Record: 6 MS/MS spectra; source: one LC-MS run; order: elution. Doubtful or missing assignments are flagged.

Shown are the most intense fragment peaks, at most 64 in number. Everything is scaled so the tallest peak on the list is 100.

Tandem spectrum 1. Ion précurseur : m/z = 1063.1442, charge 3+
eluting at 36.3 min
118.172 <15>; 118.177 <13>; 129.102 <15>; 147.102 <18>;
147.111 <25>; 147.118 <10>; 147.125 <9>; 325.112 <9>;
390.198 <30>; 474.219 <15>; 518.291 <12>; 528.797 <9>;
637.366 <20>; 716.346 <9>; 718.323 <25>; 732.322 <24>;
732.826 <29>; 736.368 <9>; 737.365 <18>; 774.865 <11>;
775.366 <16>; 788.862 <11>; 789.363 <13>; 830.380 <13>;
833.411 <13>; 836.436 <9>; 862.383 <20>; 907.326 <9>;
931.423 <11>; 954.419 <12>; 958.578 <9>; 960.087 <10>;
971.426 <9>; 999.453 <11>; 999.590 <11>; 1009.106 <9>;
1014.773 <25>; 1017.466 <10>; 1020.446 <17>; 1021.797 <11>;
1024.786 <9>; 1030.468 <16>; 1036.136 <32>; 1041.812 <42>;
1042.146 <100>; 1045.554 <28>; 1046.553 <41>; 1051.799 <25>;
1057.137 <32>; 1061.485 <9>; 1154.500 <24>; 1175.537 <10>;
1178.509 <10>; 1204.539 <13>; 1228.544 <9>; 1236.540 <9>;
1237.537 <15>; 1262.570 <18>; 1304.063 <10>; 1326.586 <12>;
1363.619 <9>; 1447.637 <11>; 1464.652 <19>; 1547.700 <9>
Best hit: KTEDEIH(cam)EDTAHLM(ox)TTSNNNSNNKNEK
How sure: possible
Not ruled out: KTEDEIHED(cam)TAHLM(ox)TTSNNNSNNKNEK - unlikely; KTEDEIHE(cam)DTAHLM(ox)TTSNNNSNNKNEK - unlikely
Fragment ions for the first candidate: 129.102 -> y1-H2O | 147.111 -> y1 | 390.198 -> y3 | 474.219 -> b4 | 518.291 -> y4 | 716.346 -> b6 | 732.322 -> b12 2+ | 732.826 -> b12 2+ iso1 | 788.862 -> b13 2+ | 789.363 -> b13 2+ iso1 | 833.411 -> y7 | 862.383 -> b14 2+ | 931.423 -> y16 2+ | 954.419 -> b16-H2O 2+ | 1017.466 -> y18 2+ | 1020.446 -> y26 3+ | 1041.812 -> parent-CH4SO 3+ | 1042.146 -> parent-CH4SO 3+ iso1 | 1057.137 -> parent-H2O 3+ | 1061.485 -> y9 | 1154.500 -> b9 | 1175.537 -> y10 | 1204.539 -> y21-CH4SO 2+ | 1236.540 -> y21 2+ | 1237.537 -> b10-H2O | 1262.570 -> y11 | 1326.586 -> b11 | 1363.619 -> y12 | 1447.637 -> y13-NH3 | 1464.652 -> y13 | 1547.700 -> y14-CH4SO

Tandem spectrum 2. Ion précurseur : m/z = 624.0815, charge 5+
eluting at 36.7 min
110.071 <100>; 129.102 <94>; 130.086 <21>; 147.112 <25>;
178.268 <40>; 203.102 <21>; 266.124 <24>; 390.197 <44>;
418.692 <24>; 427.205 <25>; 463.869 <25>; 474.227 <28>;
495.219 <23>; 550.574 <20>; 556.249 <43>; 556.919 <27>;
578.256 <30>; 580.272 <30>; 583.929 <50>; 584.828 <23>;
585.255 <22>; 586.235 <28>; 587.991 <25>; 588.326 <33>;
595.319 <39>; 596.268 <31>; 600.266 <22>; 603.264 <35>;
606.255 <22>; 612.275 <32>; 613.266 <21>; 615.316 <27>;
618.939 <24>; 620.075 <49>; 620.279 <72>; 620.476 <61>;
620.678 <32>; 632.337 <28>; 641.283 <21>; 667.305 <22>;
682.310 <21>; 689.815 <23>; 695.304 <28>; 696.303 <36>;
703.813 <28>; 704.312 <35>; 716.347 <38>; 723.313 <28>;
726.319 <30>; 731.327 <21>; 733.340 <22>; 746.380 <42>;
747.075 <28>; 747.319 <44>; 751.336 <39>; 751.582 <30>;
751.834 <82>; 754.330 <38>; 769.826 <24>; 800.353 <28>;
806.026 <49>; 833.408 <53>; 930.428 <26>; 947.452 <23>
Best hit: KTEDEIHEDTAHLMTTSNN(deam)NSNNKNEK at M+1
How sure: possible
Not ruled out: KTEDEIHEDTAHLMTTSN(deam)NNSNNKNEK at M+1 - unlikely
Protein match: Shugoshin (SGO1, Q08490)
Organism: Saccharomyces cerevisiae
Fragment ions for the first candidate: 110.071 -> imm(H) | 129.102 -> y1-H2O | 130.086 -> y1-NH3 | 147.112 -> y1 | 203.102 -> TT internal | 390.197 -> y3 | 418.692 -> b7-NH3 2+ | 427.205 -> b7 2+ | 474.227 -> b4 | 495.219 -> DEIH internal | 585.255 -> b5-H2O | 586.235 -> b5-NH3 | 603.264 -> b5 | 615.316 -> y5-NH3 | 620.279 -> parent-H2O 5+ | 620.476 -> parent-NH3 5+ | 620.678 -> parent-NH3 5+ iso1 | 632.337 -> y5 | 695.304 -> b12-NH3 2+ | 703.813 -> b12 2+ | 704.312 -> b12 2+ iso1 | 716.347 -> b6 | 733.340 -> y13 2+ | 746.380 -> y6 | 751.336 -> b13-H2O 2+ | 751.834 -> b13-NH3 2+ | 833.408 -> y7 | 930.428 -> y8-NH3 | 947.452 -> y8

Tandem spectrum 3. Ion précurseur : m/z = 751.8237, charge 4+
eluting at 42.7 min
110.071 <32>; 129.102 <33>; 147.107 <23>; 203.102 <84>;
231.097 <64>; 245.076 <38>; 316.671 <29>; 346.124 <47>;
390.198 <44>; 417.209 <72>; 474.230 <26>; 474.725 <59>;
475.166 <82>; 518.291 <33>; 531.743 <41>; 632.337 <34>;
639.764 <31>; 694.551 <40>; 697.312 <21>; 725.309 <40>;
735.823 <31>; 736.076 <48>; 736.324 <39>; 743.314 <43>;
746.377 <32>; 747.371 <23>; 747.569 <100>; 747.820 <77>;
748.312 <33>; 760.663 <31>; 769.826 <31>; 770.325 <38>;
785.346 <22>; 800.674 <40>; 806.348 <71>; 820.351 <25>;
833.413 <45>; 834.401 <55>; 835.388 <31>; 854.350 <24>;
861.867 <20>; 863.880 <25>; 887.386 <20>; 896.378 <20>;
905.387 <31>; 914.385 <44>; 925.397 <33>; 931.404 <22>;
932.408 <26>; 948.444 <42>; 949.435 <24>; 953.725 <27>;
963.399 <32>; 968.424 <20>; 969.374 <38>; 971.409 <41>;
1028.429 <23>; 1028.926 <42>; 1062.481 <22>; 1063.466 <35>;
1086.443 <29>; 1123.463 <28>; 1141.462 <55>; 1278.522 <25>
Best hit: TEDEIHEDTAHLM(ox)TTSNN(deam)N(deam)SNNKNEK
How sure: possible
Not ruled out: TEDEIHEDTAHLM(ox)TTSN(deam)NN(deam)SNNKNEK - unlikely; TEDEIHEDTAHLM(ox)TTSN(deam)N(deam)NSNNKNEK - unlikely; TEDEIHEDTAHLM(ox)TTSNN(deam)NSN(deam)NKNEK - unlikely
Protein match: Shugoshin (SGO1, Q08490)
Organism: Saccharomyces cerevisiae
Fragment ions for the first candidate: 110.071 -> imm(H) | 129.102 -> y1-H2O | 203.102 -> a2 | 231.097 -> b2 | 245.076 -> ED internal | 316.671 -> y5 2+ | 346.124 -> b3 | 390.198 -> y3 | 417.209 -> y7 2+ | 474.725 -> y8 2+ | 475.166 -> b4 | 518.291 -> y4 | 632.337 -> y5 | 639.764 -> b11 2+ | 697.312 -> a6 | 725.309 -> b6 | 735.823 -> parent-CH4SO 4+ | 736.076 -> parent-CH4SO 4+ iso1 | 736.324 -> parent-CH4SO 4+ iso2 | 746.377 -> y6 | 747.569 -> parent-NH3 4+ | 747.820 -> parent-NH3 4+ iso1 | 760.663 -> y20 3+ | 769.826 -> b13 2+ | 770.325 -> b13 2+ iso1 | 806.348 -> y21 3+ | 820.351 -> b14 2+ | 833.413 -> y7 | 854.350 -> b7 | 861.867 -> b15-H2O 2+ | 863.880 -> y15 2+ | 905.387 -> b16-H2O 2+ | 914.385 -> b16 2+ | 925.397 -> y24 3+ | 931.404 -> y8-NH3 | 932.408 -> y16 2+ | 948.444 -> y8 | 969.374 -> b8 | 971.409 -> b17 2+ | 1028.926 -> b18 2+ | 1063.466 -> y9 | 1086.443 -> b19 2+ | 1123.463 -> b10-H2O | 1141.462 -> b10 | 1278.522 -> b11

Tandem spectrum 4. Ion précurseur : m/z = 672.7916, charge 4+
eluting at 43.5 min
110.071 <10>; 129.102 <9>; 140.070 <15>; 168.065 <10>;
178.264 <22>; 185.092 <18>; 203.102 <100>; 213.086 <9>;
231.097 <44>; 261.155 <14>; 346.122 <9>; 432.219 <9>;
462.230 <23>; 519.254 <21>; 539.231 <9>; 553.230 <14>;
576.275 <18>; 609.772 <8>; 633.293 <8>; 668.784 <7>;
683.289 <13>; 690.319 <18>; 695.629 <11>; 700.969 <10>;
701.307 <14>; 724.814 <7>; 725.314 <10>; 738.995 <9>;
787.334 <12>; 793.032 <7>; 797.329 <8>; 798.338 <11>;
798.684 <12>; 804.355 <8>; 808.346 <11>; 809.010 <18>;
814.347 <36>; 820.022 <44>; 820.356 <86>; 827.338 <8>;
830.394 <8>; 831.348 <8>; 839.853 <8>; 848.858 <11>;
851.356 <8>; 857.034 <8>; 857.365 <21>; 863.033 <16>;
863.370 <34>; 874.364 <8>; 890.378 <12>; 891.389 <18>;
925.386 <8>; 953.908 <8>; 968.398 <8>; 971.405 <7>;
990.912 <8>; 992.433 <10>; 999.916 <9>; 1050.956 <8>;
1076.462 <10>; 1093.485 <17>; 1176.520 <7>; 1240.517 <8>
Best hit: TEDEIH(cam)EDTAHLM(ox)TTSNNNSNNK
How sure: possible
Not ruled out: TEDEIHEDTAH(cam)LM(ox)TTSNNNSNNK - unlikely; TEDEIHED(cam)TAHLM(ox)TTSNNNSNNK - unlikely; TEDE(cam)IHEDTAHLM(ox)TTSNNNSNNK - unlikely
Fragment ions for the first candidate: 110.071 -> imm(H) | 129.102 -> y1-H2O | 203.102 -> a2 | 213.086 -> b2-H2O | 231.097 -> b2 | 261.155 -> y2 | 346.122 -> b3 | 462.230 -> y4 | 576.275 -> y5 | 668.784 -> y12-NH3 2+ | 690.319 -> y6 | 700.969 -> y18 3+ | 701.307 -> y18 3+ iso1 | 724.814 -> b12 2+ | 725.314 -> b12 2+ iso1 | 787.334 -> y7-NH3 | 798.338 -> b13 2+ | 804.355 -> y7 | 820.022 -> y21 3+ | 820.356 -> y21 3+ iso1 | 839.853 -> b14-H2O 2+ | 848.858 -> b14 2+ | 863.033 -> y22 3+ | 863.370 -> y22 3+ iso1 | 874.364 -> y8-NH3 | 890.378 -> b15-H2O 2+ | 891.389 -> y8 | 953.908 -> y17 2+ | 990.912 -> b17-H2O 2+ | 992.433 -> y9 | 999.916 -> b17 2+ | 1050.956 -> y18 2+ | 1076.462 -> y10-NH3 | 1093.485 -> y10 | 1176.520 -> y11-CH4SO | 1240.517 -> y11

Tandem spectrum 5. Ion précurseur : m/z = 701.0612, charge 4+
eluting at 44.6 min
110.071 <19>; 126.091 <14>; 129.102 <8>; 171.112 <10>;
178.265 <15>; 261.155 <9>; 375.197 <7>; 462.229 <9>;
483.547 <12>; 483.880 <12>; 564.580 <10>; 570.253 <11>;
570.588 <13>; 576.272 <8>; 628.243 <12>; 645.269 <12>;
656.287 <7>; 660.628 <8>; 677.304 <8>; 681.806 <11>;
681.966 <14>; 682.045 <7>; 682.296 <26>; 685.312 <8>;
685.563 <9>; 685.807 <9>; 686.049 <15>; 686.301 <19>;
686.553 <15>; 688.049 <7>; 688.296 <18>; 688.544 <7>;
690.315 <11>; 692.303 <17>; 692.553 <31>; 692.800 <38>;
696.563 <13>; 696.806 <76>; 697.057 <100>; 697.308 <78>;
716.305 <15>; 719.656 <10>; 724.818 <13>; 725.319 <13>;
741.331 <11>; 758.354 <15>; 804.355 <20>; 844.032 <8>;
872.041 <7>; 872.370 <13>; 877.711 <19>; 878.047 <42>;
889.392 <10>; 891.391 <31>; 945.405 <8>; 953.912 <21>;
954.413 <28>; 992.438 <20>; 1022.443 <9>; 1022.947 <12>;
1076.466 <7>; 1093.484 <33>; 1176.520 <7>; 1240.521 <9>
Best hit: (ac)-KTEDEIHEDTAHLM(ox)TTSNNNSNNK
How sure: probable
Modifications: acetylation on the N-terminus and oxidation on M14
Bond coverage: 18 of 23
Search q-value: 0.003
Protein match: Shugoshin (SGO1, Q08490)
Organism: Saccharomyces cerevisiae
Residues whose order the peaks leave open: E3-E5, D9-T10, L13-M14, N23-K24
Fragment ions: 110.071 -> imm(H) | 129.102 -> y1-H2O | 171.112 -> b1 | 261.155 -> y2 | 375.197 -> y3 | 462.229 -> y4 | 483.547 -> b12 3+ | 483.880 -> b12 3+ iso1 | 576.272 -> y5 | 628.243 -> b5-NH3 | 645.269 -> b5 | 656.287 -> b11 2+ | 677.304 -> y12 2+ | 681.966 -> y18 3+ | 682.296 -> y18 3+ iso1 | 690.315 -> y6 | 696.563 -> parent-H2O 4+ | 696.806 -> parent-NH3 4+ | 697.057 -> parent-NH3 4+ iso1 | 697.308 -> parent-NH3 4+ iso2 | 716.305 -> b12-NH3 2+ | 719.656 -> y19 3+ | 724.818 -> b12 2+ | 725.319 -> b12 2+ iso1 | 741.331 -> b6-NH3 | 758.354 -> b6 | 804.355 -> y7 | 844.032 -> y22 3+ | 877.711 -> y23 3+ | 878.047 -> y23 3+ iso1 | 889.392 -> y16 2+ | 891.391 -> y8 | 945.405 -> y17-NH3 2+ | 953.912 -> y17 2+ | 954.413 -> y17 2+ iso1 | 992.438 -> y9 | 1022.443 -> y18 2+ | 1022.947 -> y18 2+ iso1 | 1076.466 -> y10-NH3 | 1093.484 -> y10 | 1176.520 -> y11-CH4SO | 1240.521 -> b10

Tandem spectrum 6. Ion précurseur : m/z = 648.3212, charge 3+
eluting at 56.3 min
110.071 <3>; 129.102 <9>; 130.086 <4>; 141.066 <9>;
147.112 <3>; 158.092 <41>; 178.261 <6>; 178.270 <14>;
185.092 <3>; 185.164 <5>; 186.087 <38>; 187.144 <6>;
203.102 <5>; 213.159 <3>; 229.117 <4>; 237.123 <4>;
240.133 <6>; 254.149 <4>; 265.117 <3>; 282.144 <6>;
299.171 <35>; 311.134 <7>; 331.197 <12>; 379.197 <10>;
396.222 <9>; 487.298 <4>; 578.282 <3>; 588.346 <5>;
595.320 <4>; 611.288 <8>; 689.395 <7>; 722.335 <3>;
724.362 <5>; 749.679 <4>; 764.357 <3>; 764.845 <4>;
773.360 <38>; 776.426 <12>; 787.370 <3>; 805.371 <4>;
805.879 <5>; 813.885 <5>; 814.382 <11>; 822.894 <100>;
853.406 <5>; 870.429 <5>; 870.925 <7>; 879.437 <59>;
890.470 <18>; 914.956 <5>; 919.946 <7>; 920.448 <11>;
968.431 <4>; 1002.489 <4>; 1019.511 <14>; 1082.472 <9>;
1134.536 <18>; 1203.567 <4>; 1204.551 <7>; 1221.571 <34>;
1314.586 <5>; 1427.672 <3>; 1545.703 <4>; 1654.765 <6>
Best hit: NAIVN(-nh3)NLSDENSTTRPSK
How sure: unlikely
Not ruled out: NAIVNN(-nh3)LSDENSTTRPSK - unlikely
Fragment ions for the first candidate: 129.102 -> y1-H2O | 130.086 -> y1-NH3 | 147.112 -> y1 | 158.092 -> a2 | 185.092 -> PS internal | 185.164 -> IV-CO internal | 186.087 -> b2 | 203.102 -> TT internal | 213.159 -> IV internal | 282.144 -> b3-NH3 | 299.171 -> b3 | 311.134 -> VN(-nh3)N internal | 331.197 -> y3 | 487.298 -> y4 | 588.346 -> y5 | 611.288 -> y11 2+ | 689.395 -> y6 | 764.357 -> y14-H2O 2+ | 764.845 -> y14-NH3 2+ | 773.360 -> y14 2+ | 776.426 -> y7 | 813.885 -> y15-H2O 2+ | 814.382 -> y15-NH3 2+ | 822.894 -> y15 2+ | 870.429 -> y16-H2O 2+ | 870.925 -> y16-NH3 2+ | 879.437 -> y16 2+ | 890.470 -> y8 | 914.956 -> y17 2+ | 1002.489 -> y9-NH3 | 1019.511 -> y9 | 1134.536 -> y10 | 1203.567 -> y11-H2O | 1204.551 -> y11-NH3 | 1221.571 -> y11 | 1545.703 -> y14

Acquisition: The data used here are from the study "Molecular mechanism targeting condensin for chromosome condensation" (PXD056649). Organism(s): Saccharomyces cerevisiae. Crosslinking mass spectrometry of recombinant budding yeast proteins to map how the shugoshin Sgo1 binds the condensin subunit Ycg1. Full-length Sgo1 with the condensin holo-complex, and an Sgo1 fragment (350-590) with a Ycg1-Brn1 subcomplex, were crosslinked with BS3 or EDC and the crosslinked bands were digested and analysed. Conditions of this sample: material: recombinant Sgo1 (350-590) with Ycg1 (6-932, delta 499-555)-Brn1 (384-529); treatment: BS3 crosslinking; extract: gel band, trypsin digest. Proteolytic enzyme: trypsin. Tandem mass spectra were obtained on Orbitrap Fusion Lumos.